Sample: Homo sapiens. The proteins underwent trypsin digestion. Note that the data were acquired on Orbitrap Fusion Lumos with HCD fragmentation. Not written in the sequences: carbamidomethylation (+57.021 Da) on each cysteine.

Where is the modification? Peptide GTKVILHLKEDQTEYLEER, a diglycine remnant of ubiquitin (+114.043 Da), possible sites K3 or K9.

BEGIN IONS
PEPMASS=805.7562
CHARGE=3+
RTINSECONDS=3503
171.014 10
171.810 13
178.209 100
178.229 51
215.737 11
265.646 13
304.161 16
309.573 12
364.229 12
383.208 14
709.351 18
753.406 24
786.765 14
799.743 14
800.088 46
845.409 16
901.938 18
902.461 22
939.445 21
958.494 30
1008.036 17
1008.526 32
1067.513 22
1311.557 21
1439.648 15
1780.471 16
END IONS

Result: site K3, GTK[GG]VILHLKEDQTEYLEER. K3, not K9, is consistent with y14 2+ at 901.938, y15 2+ at 958.494 and y16 2+ at 1008.036.

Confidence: near certain, 99%
Fragment annotation:
m/z 304.161: y2
m/z 383.208: b3-H2O
m/z 709.351: y5
m/z 799.743: prec-H2O 3+
m/z 800.088: prec-NH3 3+
m/z 845.409: y13 2+
m/z 901.938: y14 2+
m/z 939.445: y7
m/z 958.494: y15 2+
m/z 1008.036: y16 2+
m/z 1067.513: y8
m/z 1311.557: y10
m/z 1439.648: y11